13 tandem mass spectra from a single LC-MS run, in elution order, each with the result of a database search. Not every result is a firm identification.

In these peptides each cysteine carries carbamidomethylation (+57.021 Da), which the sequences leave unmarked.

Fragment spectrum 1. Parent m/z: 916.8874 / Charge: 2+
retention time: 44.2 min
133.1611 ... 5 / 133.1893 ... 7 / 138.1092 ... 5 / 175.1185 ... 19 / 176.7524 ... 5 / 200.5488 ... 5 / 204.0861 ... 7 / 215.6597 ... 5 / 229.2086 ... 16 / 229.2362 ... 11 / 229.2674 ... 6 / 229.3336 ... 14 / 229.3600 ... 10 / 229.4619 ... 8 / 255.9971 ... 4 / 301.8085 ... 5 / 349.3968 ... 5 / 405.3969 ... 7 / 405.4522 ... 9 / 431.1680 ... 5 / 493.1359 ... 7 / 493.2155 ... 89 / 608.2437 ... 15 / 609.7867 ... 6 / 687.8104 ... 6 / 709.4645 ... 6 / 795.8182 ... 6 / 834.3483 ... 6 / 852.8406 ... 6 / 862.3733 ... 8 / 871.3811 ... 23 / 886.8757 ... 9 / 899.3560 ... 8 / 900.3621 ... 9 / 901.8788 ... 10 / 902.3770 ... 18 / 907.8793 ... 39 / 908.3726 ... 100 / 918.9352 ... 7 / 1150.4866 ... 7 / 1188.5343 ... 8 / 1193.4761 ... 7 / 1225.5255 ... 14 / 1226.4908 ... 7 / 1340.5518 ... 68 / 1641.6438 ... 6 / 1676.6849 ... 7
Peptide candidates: unknown
Neutral mass: 1831.760 Da

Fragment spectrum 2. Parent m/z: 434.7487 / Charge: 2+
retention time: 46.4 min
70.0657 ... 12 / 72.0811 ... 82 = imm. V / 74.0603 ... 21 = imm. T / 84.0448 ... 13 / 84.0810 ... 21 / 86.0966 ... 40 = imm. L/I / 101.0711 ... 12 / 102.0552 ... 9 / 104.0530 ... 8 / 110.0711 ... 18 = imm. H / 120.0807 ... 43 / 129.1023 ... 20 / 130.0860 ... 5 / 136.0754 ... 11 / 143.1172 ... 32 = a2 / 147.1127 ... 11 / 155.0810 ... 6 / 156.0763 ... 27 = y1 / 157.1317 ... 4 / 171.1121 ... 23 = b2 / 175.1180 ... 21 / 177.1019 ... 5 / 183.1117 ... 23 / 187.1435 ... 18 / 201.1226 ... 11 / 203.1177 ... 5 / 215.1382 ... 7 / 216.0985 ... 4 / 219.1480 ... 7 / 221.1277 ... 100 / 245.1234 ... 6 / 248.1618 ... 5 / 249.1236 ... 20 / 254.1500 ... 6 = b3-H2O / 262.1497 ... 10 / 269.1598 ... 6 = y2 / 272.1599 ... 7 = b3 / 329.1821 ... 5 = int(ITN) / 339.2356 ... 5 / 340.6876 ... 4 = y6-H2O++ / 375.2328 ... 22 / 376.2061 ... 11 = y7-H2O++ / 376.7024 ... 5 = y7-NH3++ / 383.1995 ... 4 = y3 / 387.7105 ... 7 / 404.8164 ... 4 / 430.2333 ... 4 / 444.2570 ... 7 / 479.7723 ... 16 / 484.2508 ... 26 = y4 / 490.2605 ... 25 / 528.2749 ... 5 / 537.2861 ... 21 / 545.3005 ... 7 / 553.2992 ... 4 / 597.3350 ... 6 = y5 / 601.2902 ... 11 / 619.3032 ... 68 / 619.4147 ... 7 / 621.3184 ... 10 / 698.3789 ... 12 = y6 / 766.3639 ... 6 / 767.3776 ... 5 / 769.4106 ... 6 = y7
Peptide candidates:
- VATITNIH (0.99)
Bonds covered: 7 of 7
Source protein: Sucrase-isomaltase, intestinal (Mgam, A0A571BF69)
Neutral mass: 867.483 Da

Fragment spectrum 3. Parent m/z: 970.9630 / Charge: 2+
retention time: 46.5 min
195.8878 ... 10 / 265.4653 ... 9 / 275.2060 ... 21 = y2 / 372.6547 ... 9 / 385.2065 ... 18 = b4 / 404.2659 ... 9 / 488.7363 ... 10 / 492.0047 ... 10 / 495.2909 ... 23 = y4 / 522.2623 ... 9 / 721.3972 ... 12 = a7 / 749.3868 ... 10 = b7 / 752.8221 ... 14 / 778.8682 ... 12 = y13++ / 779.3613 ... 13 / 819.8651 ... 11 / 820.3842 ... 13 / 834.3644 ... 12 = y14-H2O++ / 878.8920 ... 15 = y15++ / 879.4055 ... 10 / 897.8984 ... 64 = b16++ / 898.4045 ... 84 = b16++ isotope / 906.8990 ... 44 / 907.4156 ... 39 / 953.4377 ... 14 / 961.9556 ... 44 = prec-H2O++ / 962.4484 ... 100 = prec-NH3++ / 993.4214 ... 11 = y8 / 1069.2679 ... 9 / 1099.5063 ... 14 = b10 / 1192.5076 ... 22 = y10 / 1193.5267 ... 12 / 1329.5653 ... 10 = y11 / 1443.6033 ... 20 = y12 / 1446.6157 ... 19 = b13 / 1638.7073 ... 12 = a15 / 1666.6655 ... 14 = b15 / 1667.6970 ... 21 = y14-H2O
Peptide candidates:
- LAAELNHAQESMEGYKK and a sodium ion in place of a proton (+21.982 Da), position not fixed by the fragments (0.90)
Neutral mass: 1939.911 Da

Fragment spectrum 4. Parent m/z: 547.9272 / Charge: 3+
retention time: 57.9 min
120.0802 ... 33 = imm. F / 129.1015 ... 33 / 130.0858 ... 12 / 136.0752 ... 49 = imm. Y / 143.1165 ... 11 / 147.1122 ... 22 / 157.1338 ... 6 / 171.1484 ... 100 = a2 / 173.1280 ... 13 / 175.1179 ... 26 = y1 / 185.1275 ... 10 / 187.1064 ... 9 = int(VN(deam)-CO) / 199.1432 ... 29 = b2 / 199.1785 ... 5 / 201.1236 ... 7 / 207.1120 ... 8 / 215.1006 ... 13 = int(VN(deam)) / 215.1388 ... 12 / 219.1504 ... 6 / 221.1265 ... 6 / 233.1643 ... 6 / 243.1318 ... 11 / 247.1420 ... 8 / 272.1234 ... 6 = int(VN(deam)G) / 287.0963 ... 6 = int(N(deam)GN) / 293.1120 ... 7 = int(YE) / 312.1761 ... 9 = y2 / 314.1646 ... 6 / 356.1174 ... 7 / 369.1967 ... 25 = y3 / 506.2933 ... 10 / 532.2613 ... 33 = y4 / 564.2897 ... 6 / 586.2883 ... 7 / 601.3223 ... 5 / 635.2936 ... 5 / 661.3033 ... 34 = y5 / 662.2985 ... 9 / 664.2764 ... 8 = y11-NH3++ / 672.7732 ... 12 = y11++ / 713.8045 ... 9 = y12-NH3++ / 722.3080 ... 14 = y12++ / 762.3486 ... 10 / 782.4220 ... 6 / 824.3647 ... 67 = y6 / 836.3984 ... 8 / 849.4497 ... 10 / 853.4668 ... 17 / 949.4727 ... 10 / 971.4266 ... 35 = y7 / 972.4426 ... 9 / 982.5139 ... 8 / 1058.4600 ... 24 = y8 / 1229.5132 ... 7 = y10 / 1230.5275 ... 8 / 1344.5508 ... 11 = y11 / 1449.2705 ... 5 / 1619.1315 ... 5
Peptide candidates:
- VVVN(deam)GNSFYEYGHR (0.90)
- VVVNGN(deam)SFYEYGHR (0.05)
Bonds covered: 11 of 13
Source protein: Galectin-4 (Lgals4, Q8K419)
Neutral mass: 1640.760 Da

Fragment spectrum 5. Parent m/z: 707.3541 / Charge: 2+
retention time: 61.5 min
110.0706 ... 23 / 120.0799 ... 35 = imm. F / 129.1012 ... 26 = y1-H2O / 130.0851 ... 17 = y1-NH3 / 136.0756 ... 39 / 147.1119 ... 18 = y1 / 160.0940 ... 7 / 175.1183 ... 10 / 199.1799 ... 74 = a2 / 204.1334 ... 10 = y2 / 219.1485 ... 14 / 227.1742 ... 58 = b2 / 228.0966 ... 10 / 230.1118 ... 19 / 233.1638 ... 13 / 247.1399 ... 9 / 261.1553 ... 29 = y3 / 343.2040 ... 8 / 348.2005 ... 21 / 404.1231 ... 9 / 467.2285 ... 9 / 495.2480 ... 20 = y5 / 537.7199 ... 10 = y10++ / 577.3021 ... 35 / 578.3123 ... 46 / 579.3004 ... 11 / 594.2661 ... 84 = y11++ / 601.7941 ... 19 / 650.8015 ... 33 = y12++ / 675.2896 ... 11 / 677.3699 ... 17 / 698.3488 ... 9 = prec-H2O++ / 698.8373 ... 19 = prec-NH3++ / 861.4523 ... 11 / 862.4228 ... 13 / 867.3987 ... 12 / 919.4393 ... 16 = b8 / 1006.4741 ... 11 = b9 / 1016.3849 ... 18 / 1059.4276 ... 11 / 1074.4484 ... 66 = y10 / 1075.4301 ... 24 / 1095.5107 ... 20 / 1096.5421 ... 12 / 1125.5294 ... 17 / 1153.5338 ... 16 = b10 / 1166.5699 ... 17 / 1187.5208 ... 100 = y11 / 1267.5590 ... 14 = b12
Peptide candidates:
- IILGQEQDSFGGK with a sodium ion in place of a proton (+21.982 Da); the site is not settled (0.90)
Neutral mass: 1412.694 Da

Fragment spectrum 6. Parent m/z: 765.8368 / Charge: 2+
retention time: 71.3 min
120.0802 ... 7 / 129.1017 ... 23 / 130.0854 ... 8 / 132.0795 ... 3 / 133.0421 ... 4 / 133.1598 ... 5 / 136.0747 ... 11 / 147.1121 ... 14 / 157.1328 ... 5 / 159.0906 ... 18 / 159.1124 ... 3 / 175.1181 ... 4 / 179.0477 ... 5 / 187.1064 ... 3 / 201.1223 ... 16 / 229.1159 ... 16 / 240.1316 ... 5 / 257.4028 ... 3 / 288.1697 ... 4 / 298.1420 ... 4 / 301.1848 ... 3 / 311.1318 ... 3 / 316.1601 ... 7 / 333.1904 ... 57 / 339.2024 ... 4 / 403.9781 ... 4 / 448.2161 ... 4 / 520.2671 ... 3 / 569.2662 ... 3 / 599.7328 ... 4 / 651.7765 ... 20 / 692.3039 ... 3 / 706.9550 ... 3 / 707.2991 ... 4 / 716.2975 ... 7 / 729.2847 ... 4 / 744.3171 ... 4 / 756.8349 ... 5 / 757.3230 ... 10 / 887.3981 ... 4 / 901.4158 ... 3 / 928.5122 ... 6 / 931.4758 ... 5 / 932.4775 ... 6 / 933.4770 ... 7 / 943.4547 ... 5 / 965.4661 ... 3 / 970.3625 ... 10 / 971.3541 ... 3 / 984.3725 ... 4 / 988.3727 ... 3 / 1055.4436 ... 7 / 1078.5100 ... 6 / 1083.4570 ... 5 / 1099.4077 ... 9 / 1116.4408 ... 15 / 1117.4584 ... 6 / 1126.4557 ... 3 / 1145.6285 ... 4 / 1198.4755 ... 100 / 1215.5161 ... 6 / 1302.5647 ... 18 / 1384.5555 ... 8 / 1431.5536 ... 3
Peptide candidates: unknown
Neutral mass: 1529.659 Da

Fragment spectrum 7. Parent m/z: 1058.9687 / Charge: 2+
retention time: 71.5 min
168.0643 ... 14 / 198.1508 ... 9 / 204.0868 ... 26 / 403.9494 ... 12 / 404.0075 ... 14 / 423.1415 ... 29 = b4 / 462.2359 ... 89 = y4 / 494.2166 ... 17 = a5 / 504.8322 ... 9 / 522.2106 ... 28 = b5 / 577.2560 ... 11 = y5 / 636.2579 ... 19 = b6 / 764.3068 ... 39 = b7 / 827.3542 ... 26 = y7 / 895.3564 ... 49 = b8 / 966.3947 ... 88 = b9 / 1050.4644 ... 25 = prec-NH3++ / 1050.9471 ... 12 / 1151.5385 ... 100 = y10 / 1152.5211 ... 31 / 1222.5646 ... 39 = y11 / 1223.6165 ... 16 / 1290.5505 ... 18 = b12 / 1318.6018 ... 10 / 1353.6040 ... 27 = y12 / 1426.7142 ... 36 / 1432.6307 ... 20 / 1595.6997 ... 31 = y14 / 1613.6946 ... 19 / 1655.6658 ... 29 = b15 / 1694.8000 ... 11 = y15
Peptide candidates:
- HN(-nh3)GMVNQMAPQVSYDPSMK (0.70)
- something else (0.30)
Neutral mass: 2115.923 Da

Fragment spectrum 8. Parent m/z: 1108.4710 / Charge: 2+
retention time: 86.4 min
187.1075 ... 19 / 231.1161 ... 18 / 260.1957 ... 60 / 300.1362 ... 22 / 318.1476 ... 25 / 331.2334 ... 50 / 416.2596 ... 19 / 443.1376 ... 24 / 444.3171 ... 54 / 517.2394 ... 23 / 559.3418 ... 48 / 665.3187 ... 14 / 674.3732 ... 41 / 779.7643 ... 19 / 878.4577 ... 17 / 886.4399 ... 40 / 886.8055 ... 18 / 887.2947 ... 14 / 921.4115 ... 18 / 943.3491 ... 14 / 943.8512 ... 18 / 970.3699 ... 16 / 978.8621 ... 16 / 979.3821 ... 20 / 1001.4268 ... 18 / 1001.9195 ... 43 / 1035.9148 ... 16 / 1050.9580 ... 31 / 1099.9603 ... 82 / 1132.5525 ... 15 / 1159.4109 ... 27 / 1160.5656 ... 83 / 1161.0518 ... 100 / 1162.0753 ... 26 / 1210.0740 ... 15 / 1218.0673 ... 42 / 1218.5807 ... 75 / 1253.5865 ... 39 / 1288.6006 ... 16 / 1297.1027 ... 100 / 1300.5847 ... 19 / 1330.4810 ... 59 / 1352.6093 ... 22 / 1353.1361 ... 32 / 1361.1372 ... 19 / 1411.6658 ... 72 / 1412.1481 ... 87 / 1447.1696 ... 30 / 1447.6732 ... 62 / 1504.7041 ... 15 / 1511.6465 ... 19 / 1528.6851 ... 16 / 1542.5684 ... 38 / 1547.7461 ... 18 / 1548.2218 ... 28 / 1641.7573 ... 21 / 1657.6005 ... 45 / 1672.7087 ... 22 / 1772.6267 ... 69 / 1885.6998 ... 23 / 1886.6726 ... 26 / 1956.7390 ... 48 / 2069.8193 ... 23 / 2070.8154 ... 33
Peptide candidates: unassigned
Neutral mass: 2214.927 Da

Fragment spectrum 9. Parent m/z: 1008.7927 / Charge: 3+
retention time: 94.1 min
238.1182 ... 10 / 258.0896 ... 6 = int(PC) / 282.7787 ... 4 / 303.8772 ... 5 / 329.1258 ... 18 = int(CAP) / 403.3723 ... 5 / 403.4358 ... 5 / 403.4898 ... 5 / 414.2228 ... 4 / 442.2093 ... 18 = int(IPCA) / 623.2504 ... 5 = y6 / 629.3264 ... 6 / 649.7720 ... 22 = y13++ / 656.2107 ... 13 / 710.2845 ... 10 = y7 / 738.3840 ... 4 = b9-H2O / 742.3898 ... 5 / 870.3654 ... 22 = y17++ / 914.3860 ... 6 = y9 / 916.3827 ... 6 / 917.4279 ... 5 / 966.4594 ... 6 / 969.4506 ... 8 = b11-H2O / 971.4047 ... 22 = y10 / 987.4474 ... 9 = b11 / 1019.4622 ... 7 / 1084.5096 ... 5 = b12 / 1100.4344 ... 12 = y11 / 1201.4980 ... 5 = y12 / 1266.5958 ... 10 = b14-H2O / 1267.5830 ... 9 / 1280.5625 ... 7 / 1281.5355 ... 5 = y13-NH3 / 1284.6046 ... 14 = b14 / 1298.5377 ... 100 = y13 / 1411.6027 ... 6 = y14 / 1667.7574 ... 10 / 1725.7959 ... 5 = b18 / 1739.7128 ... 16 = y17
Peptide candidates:
- GGSVLVGDACAPSIPCALPTEGGFSSCSGGR via the M+1 peak (0.90)
Bonds covered: 11 of 30
Source protein: Keratin, type II cuticular Hb4 (Krt84, Q99M73)
Neutral mass: 3023.356 Da (M+1 peak)

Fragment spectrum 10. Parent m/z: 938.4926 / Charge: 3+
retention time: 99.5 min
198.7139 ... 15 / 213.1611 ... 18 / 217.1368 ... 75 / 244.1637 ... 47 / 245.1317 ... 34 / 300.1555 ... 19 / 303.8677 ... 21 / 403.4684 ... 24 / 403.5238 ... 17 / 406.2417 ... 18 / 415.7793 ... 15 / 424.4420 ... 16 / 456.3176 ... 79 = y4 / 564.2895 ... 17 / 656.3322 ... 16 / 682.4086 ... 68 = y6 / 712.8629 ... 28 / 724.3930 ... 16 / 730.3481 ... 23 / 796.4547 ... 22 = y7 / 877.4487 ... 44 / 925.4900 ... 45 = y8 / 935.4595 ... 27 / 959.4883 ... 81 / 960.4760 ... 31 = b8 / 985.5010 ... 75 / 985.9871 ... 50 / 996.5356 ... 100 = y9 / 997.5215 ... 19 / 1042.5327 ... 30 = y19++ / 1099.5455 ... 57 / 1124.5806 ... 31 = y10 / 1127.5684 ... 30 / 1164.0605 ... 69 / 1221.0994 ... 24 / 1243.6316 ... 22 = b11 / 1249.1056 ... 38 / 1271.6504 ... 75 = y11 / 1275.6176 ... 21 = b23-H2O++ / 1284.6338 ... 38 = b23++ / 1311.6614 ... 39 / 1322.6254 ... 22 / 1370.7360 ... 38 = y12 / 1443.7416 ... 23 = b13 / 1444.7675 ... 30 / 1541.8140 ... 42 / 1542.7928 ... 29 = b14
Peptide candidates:
- KPLDFETQ(deam)PVSSIVFQAENPEPLVK (0.60)
- KPLDFETQPVSSIVFQAENPEPLVK via the M+1 peak (0.15)
- something else (0.25)
Neutral mass: 2812.456 Da

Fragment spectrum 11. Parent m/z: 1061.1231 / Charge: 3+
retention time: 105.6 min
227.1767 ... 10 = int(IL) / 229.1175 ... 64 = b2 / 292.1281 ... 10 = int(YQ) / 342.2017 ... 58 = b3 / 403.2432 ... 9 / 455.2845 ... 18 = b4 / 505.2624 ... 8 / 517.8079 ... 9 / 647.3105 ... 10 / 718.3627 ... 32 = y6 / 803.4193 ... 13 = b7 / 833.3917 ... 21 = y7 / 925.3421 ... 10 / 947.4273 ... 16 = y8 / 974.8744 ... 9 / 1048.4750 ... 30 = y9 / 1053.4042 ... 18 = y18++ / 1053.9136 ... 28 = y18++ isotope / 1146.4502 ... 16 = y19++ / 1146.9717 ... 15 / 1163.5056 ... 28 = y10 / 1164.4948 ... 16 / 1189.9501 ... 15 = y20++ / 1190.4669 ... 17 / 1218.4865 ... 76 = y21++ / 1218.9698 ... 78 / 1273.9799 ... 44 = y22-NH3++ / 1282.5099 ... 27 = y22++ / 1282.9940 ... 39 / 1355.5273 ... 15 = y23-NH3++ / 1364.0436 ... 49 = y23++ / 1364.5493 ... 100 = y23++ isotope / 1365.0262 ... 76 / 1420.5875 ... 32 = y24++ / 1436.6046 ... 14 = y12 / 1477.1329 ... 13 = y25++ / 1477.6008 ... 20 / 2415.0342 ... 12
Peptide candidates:
- VEILYQGSWGTVCDDSWDTNDANVVCR with a sodium ion in place of a proton (+21.982 Da) (unlocalised) (0.90)
Source protein: Scavenger receptor cysteine-rich domain-containing protein DMBT1 (Dmbt1, Q60997)
Neutral mass: 3180.347 Da

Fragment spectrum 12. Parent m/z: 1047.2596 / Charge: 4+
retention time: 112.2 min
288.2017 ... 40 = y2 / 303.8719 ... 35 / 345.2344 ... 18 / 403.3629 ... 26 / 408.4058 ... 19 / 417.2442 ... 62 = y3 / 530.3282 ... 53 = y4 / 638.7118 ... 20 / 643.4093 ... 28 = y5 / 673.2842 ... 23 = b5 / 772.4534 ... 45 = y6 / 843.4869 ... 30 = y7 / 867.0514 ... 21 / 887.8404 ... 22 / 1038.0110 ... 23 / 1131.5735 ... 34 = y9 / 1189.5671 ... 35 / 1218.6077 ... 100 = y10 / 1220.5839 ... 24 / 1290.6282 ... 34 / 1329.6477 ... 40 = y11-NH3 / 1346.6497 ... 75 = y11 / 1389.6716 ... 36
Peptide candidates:
- EVEEWYTTQTEELNKQVVSSSEQLQSCQAEIIELR via the M+2 peak (0.85)
- something else (0.15)
Bonds covered: 10 of 34
Source protein: Keratin, type I cuticular Ha3-I (Krt33a, Q8K0Y2)
Neutral mass: 4185.009 Da (M+2 peak)

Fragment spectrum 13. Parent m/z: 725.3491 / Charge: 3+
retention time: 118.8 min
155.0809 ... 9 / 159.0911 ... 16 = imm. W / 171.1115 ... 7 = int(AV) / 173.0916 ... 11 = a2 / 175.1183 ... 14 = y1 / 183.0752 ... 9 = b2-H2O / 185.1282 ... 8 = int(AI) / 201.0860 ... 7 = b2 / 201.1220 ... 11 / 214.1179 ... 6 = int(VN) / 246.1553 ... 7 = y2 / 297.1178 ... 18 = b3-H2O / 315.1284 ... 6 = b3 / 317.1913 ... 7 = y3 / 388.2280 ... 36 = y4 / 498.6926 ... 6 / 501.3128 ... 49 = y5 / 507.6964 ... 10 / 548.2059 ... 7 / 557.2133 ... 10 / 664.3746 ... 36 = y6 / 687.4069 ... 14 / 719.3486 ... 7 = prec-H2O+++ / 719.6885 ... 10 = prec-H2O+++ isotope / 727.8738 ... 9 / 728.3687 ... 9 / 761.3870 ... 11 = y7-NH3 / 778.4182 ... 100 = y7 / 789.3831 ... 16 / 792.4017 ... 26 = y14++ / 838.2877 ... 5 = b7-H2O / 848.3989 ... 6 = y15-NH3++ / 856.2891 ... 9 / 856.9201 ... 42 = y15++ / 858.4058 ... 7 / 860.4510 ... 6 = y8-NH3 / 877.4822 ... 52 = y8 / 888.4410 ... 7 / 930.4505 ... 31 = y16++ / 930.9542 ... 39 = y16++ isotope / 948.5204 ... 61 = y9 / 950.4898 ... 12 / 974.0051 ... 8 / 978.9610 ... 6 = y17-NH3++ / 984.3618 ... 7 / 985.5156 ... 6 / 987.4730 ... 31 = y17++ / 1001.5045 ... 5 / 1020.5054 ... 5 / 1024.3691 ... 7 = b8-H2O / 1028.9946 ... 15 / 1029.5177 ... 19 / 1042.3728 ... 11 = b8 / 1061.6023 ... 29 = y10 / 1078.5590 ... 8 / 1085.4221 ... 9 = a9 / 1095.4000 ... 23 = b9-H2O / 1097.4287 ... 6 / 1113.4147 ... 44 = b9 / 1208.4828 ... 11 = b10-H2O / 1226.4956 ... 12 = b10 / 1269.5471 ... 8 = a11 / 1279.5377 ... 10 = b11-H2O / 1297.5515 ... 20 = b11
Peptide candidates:
- EANFEENWAIAVNYLAAAR and a sodium ion in place of a proton (+21.982 Da), position not fixed by the fragments (0.90)
Source protein: Protein LEG1 homolog (Leg1, Q8C6C9)
Neutral mass: 2173.025 Da

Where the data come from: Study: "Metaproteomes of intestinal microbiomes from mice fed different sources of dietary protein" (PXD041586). Protein digestion was performed with trypsin. Tandem mass spectra were obtained on Q Exactive HF by means of HCD fragmentation.